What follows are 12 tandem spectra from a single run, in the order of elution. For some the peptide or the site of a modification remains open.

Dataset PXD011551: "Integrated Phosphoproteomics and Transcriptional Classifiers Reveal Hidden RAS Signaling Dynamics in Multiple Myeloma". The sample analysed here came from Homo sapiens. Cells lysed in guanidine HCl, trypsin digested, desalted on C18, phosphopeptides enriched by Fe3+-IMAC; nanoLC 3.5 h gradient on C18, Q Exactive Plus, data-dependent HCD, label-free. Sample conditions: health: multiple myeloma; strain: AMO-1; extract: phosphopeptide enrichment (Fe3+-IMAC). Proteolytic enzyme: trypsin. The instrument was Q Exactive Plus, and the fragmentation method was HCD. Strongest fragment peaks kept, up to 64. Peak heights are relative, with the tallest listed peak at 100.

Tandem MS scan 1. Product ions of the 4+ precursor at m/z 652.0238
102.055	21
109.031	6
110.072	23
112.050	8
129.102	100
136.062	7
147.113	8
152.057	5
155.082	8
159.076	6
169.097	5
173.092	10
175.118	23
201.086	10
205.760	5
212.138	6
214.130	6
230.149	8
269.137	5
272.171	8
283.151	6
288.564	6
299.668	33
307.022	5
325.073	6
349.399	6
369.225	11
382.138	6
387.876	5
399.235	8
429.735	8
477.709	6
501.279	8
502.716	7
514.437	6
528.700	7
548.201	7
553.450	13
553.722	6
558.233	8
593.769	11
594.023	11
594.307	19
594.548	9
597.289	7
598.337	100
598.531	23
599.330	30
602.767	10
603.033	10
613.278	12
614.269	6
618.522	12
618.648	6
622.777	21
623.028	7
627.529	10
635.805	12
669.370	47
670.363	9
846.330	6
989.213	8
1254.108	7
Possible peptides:
#1 RGS(+79.97)SSSS(+79.97)PEHSASSDSTKAPQTPR at M+1, probability 20%
#2 RGSSSSS(+79.97)PEHS(+79.97)ASSDSTKAPQTPR at M+1, probability 10%
#3 RGSSSS(+79.97)S(+79.97)PEHSASSDSTKAPQTPR at M+1, probability 5%
#4 RGS(+79.97)SSSSPEHS(+79.97)ASSDSTKAPQTPR at M+1, probability 5%
#5 none of these, probability 60%
The fragments leave the site open.
Marked peaks (top candidate):
175.12  y_1+
272.17  y_2+
501.28  y_4+
598.34  y_5+
299.67  y_5++
669.37  y_6+
399.24  y_7++
594.31  y_11++
214.13  b_2+
283.15  b_3-H3PO4+
102.06  imm(E)
110.07  imm(H)

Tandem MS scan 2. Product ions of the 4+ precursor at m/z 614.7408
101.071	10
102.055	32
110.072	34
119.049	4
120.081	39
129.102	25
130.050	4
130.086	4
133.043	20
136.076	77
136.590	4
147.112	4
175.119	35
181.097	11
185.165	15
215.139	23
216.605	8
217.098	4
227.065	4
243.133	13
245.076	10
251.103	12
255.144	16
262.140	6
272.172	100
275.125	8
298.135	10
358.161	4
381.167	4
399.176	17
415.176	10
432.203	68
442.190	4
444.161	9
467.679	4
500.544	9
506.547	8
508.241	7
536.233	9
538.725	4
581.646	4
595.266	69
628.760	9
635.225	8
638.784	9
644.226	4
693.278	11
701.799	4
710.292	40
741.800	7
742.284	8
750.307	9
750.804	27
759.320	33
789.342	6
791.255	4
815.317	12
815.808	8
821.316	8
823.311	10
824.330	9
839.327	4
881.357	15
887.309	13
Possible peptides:
#1 FNHHC(+57.02)KDHTVS(+79.97)GDEDYC(+57.02)PR at M+2, probability 85%
#2 FNHHC(+57.02)KDHT(+79.97)VSGDEDYC(+57.02)PR at M+2, probability 10%
The fragments leave the site open.
Marked peaks (top candidate):
175.12  y_1+
272.17  y_2+
136.59  y_2++
432.20  y_3+
216.61  y_3++
595.27  y_4+
298.14  y_4++
710.29  y_5+
839.33  y_6+
815.81  y_13++
399.18  b_3+
536.23  b_4+
538.73  b_8++
638.78  b_10++
750.80  b_12++
255.14  y_2-NH3+
415.18  y_3-NH3+
693.28  y_5-NH3+
821.32  y_6-H2O+
381.17  b_3-H2O+
701.80  b_12-H3PO4++
741.80  b_12-H2O++
742.28  b_12-NH3++
759.32  b_13-H3PO4++
881.36  b_15-H3PO4++
508.24  a_4+
227.07  int DE-H2O
245.08  int DE
275.13  int HH
102.06  imm(E)
110.07  imm(H)
120.08  imm(F)
133.04  imm(C(cam))
136.08  imm(Y)

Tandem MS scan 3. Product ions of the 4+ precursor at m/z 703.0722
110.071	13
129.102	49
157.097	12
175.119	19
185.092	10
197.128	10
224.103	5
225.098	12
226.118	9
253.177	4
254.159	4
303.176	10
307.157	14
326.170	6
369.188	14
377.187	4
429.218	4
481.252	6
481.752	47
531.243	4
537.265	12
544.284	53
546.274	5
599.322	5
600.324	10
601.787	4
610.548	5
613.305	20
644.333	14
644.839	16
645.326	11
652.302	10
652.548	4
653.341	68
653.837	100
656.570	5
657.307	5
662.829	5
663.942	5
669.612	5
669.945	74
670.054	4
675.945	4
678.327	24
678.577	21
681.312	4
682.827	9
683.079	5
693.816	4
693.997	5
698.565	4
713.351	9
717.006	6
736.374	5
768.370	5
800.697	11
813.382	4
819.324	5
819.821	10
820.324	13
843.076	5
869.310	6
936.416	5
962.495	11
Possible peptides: unknown

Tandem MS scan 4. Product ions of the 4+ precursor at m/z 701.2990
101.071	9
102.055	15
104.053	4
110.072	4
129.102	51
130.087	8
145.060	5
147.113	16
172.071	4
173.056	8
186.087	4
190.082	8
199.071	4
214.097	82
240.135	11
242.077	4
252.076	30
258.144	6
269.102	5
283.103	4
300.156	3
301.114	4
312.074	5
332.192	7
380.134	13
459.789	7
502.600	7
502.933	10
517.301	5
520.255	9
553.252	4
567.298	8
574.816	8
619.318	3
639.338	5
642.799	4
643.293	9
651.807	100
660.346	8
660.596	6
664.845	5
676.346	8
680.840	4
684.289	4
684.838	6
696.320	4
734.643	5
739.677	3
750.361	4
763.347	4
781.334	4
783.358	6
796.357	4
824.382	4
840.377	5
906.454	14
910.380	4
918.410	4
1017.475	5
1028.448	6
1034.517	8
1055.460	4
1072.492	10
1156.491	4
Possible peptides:
#1 DGQDAIAQS(+79.97)PEKESKDYEM(+15.99)NANHK at M+1, probability 40%
#2 DGQDAIAQSPEKES(+79.97)KDYEM(+15.99)NANHK at M+1, probability 5%
#3 none of these, probability 55%
The fragments leave the site open.
Marked peaks (top candidate):
147.11  y_1+
918.41  y_15++
734.64  y_18+++
173.06  b_2+
301.11  b_3+
129.10  y_1-H2O+
130.09  y_1-NH3+
796.36  y_13-H2O++
283.10  b_3-H2O+
145.06  a_2+
101.07  imm(Q)
102.06  imm(E)
104.05  imm(M)
110.07  imm(H)

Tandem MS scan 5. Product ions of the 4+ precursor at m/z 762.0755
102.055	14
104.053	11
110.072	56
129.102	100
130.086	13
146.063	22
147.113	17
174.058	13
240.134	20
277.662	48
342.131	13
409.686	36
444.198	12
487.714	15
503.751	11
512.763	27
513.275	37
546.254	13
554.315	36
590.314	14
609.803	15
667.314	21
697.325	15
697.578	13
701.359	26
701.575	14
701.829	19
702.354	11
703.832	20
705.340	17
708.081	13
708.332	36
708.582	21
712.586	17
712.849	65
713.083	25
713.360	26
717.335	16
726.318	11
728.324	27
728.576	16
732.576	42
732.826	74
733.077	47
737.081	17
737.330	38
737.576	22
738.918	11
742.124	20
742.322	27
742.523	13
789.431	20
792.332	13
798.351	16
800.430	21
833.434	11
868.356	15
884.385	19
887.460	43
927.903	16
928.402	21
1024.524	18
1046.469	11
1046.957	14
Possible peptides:
#1 RRATS(+79.97)PS(+79.97)SSVSGDFDDGHHSVSTPGPSR at M+2, probability 40%
#2 RRATS(+79.97)PSS(+79.97)SVSGDFDDGHHSVSTPGPSR at M+2, probability 20%
#3 RRATS(+79.97)PSSS(+79.97)VSGDFDDGHHSVSTPGPSR at M+2, probability 15%
#4 RRAT(+79.97)SPS(+79.97)SSVSGDFDDGHHSVSTPGPSR at M+2, probability 5%
#5 none of these, probability 20%
The fragments leave the site open.
Marked peaks (top candidate):
513.28  y_5+
701.36  y_7+
800.43  y_8+
887.46  y_9+
1024.52  y_10+
512.76  y_10++
609.80  y_12++
667.31  y_13++
798.35  y_15++
884.39  y_17++
927.90  y_18++
503.75  y_10-H2O++
554.32  b_5-H3PO4+
277.66  b_5-H3PO4++
409.69  b_7-H3PO4++
546.25  b_10-H3PO4++
737.08  precursor-H3PO4++++
110.07  imm(H)
737.33  precursor-H3PO4++++ isotope
737.58  precursor-H3PO4++++ 2nd isotope
928.40  y_18++ isotope

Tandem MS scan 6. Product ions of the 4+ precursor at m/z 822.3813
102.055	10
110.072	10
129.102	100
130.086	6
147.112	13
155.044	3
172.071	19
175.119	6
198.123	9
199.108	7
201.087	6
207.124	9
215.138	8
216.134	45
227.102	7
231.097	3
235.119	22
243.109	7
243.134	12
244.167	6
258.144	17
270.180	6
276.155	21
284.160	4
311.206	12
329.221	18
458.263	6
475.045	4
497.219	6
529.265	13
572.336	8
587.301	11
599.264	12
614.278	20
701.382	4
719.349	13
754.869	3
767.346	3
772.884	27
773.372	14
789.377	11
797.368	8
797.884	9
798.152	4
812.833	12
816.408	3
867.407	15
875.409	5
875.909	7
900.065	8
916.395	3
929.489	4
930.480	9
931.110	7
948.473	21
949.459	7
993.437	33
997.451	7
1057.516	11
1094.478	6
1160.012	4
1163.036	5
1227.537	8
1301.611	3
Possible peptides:
#1 SKIEEPSVVETTHQDS(+79.97)PLPHPESTTSDEK at M+2, probability 45%
#2 SKIEEPS(+79.97)VVETTHQDSPLPHPESTTSDEK at M+2, probability 30%
#3 SKIEEPSVVETT(+79.97)HQDSPLPHPESTTSDEK at M+2, probability 5%
#4 SKIEEPSVVET(+79.97)THQDSPLPHPESTTSDEK at M+2, probability 5%
The fragments leave the site open.
Marked peaks (top candidate):
147.11  y_1+
276.16  y_2+
767.35  y_7+
993.44  y_9+
497.22  y_9++
1227.54  y_11+
614.28  y_11++
719.35  y_13++
900.07  y_24+++
216.13  b_2+
329.22  b_3+
458.26  b_4+
587.30  b_5+
129.10  y_1-H2O+
130.09  y_1-NH3+
258.14  y_2-H2O+
231.10  y_4-NH3++
198.12  b_2-H2O+
199.11  b_2-NH3+
311.21  b_3-H2O+
875.41  b_16-H3PO4++
797.37  precursor-H3PO4++++
284.16  int PSV
102.06  imm(E)
110.07  imm(H)
875.91  b_16-H3PO4++ isotope

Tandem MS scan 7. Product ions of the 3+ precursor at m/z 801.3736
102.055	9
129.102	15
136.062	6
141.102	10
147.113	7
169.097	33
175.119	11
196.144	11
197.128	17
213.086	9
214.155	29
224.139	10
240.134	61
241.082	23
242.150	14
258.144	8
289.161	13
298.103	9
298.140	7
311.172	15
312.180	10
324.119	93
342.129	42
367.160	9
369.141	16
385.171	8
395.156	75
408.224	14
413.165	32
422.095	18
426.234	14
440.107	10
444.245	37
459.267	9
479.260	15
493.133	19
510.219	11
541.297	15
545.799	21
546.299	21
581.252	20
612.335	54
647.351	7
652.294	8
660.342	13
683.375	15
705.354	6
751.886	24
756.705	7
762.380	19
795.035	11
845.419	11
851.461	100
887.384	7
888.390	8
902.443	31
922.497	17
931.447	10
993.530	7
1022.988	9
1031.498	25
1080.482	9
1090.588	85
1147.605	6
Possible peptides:
#1 QLSLS(+79.97)SSRSSEGSLGGQNSGIGGR at M+1, probability 40%
#2 QLSLSS(+79.97)SRSSEGSLGGQNSGIGGR at M+1, probability 15%
#3 QLSLSSSRSSEGS(+79.97)LGGQNSGIGGR at M+1, probability 10%
#4 QLSLSSSRSS(+79.97)EGSLGGQNSGIGGR at M+1, probability 10%
#5 none of these, probability 25%
The fragments leave the site open.
Marked peaks (top candidate):
175.12  y_1+
289.16  y_3+
459.27  y_5+
546.30  y_6+
660.34  y_7+
845.42  y_9+
902.44  y_10+
1080.48  y_22++
242.15  b_2+
931.45  y_20-H3PO4++
1031.50  y_22-H3PO4++
224.14  b_2-H2O+
311.17  b_3-H2O+
214.16  a_2+
795.04  precursor-H2O+++
102.06  imm(E)

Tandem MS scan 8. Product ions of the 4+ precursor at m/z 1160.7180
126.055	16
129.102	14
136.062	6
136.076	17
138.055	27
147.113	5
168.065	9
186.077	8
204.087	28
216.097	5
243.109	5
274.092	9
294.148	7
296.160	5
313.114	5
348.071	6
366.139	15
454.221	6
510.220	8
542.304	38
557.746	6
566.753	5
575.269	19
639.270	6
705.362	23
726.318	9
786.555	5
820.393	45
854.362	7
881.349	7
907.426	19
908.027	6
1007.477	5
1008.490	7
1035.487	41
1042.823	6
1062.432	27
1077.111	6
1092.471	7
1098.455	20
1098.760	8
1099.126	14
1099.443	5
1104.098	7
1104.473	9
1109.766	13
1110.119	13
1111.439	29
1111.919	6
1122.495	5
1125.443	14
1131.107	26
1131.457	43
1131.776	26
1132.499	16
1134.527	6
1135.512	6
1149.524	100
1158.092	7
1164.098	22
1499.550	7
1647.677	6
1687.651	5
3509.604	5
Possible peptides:
#1 RQSGLYDSQNPPTVNNC(+57.02)AQDRES(+79.97)PDGS(+79.97)YTEEQSQESEM(+15.99)K at M+2, probability 25%
#2 RQSGLYDSQNPPT(+79.97)VNNC(+57.02)AQDRES(+79.97)PDGSYTEEQSQESEM(+15.99)K at M+2, probability 20%
#3 RQSGLYDSQNPPTVNNC(+57.02)AQDRES(+79.97)PDGSYT(+79.97)EEQSQESEM(+15.99)K at M+2, probability 15%
#4 RQSGLYDSQNPPTVNNC(+57.02)AQDRES(+79.97)PDGSY(+79.97)TEEQSQESEM(+15.99)K at M+2, probability 10%
#5 none of these, probability 30%
The fragments leave the site open.
Marked peaks (top candidate):
147.11  y_1+
294.15  y_2+
510.22  y_4+
639.27  y_5+
854.36  y_7+
1111.44  y_9+
542.30  b_5+
705.36  b_6+
820.39  b_7+
907.43  b_8+
454.22  b_8++
1035.49  b_9+
1149.52  b_10+
575.27  b_10++
129.10  y_1-H2O+
1687.65  y_28-H2O++
1132.50  b_10-NH3+
566.75  b_10-NH3++
216.10  int QS
243.11  int QN
296.16  int PPT
136.08  imm(Y)

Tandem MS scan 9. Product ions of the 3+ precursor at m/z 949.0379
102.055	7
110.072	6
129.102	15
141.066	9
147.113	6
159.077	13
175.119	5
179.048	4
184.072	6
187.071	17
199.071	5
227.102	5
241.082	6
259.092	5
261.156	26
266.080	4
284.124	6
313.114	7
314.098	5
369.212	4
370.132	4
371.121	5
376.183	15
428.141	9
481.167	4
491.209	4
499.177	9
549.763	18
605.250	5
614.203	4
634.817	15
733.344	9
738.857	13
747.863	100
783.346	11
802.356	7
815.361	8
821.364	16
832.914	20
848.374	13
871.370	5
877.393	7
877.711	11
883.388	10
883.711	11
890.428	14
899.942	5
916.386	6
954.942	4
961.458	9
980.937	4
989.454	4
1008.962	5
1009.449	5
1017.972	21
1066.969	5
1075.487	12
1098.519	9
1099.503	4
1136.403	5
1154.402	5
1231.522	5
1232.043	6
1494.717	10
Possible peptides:
#1 GEGGS(+79.97)EDGS(+79.97)EDGLPEGIHLDKNDDGGK at M+1, probability 99%
Marked peaks:
147.11  y_1+
261.16  y_3+
376.18  y_4+
491.21  y_5+
605.25  y_6+
733.34  y_7+
848.37  y_8+
961.46  y_9+
1098.52  y_10+
549.76  y_10++
634.82  y_12++
1494.72  y_14+
747.86  y_14++
832.91  y_16++
890.43  y_17++
954.94  y_18++
1066.97  y_20++
187.07  b_2+
129.10  y_1-H2O+
738.86  y_14-H2O++
989.45  y_19-H3PO4++
1017.97  y_20-H3PO4++
1075.49  y_21-H3PO4++
370.13  b_5-H3PO4+
499.18  b_6-H3PO4+
614.20  b_7-H3PO4+
159.08  a_2+
227.10  int PE
284.12  int PEG
102.06  imm(E)
110.07  imm(H)

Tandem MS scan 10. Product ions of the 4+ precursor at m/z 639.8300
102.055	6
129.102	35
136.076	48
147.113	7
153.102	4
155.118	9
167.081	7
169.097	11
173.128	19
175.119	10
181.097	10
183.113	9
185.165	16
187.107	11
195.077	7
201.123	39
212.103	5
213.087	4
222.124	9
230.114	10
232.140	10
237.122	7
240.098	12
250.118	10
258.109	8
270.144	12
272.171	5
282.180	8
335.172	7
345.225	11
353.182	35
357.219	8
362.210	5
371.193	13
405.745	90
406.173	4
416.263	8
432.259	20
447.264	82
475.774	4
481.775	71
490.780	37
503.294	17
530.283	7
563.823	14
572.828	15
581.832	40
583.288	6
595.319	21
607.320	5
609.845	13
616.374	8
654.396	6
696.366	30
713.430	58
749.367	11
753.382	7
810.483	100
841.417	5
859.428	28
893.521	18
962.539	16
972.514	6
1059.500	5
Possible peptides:
#1 QEPS(+79.97)PKPNNKTPAILYTYSGLR at M+2, probability 55%
#2 QEPSPKPNNKT(+79.97)PAILYTYSGLR at M+2, probability 30%
#3 none of these, probability 15%
The fragments leave the site open.
Marked peaks (top candidate):
175.12  y_1+
345.23  y_3+
432.26  y_4+
595.32  y_5+
696.37  y_6+
859.43  y_7+
972.51  y_8+
258.11  b_2+
841.42  y_7-H2O+
240.10  b_2-H2O+
230.11  a_2+
102.06  imm(E)
136.08  imm(Y)

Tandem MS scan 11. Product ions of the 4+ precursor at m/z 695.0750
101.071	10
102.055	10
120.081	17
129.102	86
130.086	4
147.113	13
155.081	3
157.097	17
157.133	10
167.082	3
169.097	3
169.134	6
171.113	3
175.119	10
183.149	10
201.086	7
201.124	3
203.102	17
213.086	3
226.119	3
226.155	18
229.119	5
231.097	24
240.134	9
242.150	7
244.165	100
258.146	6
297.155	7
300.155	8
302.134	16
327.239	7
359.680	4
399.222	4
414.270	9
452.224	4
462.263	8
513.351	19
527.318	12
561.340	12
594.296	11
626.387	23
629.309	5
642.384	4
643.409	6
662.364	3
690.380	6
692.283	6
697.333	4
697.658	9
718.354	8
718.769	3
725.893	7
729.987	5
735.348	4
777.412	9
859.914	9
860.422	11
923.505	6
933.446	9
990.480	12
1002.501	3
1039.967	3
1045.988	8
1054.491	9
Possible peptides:
#1 GVTEAIQNFS(+79.97)FRSQEDMNEPLKR at M+1, probability 50%
#2 GVTEAIQNFSFRS(+79.97)QEDMNEPLKR at M+1, probability 40%
The fragments leave the site open.
Marked peaks (top candidate):
175.12  y_1+
513.35  y_4+
642.38  y_5+
1002.50  y_8+
157.10  b_2+
258.15  b_3+
859.91  y_14-H3PO4++
933.45  y_15-H3PO4++
990.48  y_16-H3PO4++
1054.49  y_17-H3PO4++
240.13  b_3-H2O+
129.10  a_2+
302.13  int TEA
101.07  imm(Q)
102.06  imm(E)
120.08  imm(F)
860.42  y_14-H3PO4++ isotope

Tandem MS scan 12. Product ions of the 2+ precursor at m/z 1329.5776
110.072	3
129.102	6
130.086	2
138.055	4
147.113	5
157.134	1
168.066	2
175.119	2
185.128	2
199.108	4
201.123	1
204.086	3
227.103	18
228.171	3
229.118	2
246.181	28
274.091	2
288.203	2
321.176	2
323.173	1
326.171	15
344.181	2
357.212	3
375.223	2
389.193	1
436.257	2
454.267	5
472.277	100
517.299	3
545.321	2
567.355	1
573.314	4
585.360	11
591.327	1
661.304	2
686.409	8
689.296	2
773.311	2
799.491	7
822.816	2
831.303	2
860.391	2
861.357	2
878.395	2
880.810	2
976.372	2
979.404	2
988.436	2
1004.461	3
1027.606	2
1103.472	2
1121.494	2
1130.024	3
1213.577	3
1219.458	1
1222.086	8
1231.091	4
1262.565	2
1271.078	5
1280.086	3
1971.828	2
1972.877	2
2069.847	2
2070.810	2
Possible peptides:
#1 ALS(+79.97)SLHGDDQDS(+79.97)EDEVLTIPEVK at M+1, probability 60%
#2 ALSS(+79.97)LHGDDQDS(+79.97)EDEVLTIPEVK at M+1, probability 40%
The fragments leave the site open.
Marked peaks (top candidate):
147.11  y_1+
246.18  y_2+
375.22  y_3+
472.28  y_4+
585.36  y_5+
686.41  y_6+
799.49  y_7+
1027.61  y_9+
185.13  b_2+
689.30  b_6+
861.36  b_8+
976.37  b_9+
1219.46  b_11+
129.10  y_1-H2O+
130.09  y_1-NH3+
228.17  y_2-H2O+
357.21  y_3-H2O+
567.36  y_5-H2O+
1004.46  y_18-H3PO4++
454.27  b_5-H3PO4+
591.33  b_6-H3PO4+
878.40  b_9-H3PO4+
1121.49  b_11-H3PO4+
831.30  b_15-H3PO4++
157.13  a_2+
661.30  a_6+
1280.09  precursor-H3PO4++
199.11  int PE-CO
201.12  int SL
227.10  int PE
229.12  int EV
326.17  int PEV
110.07  imm(H)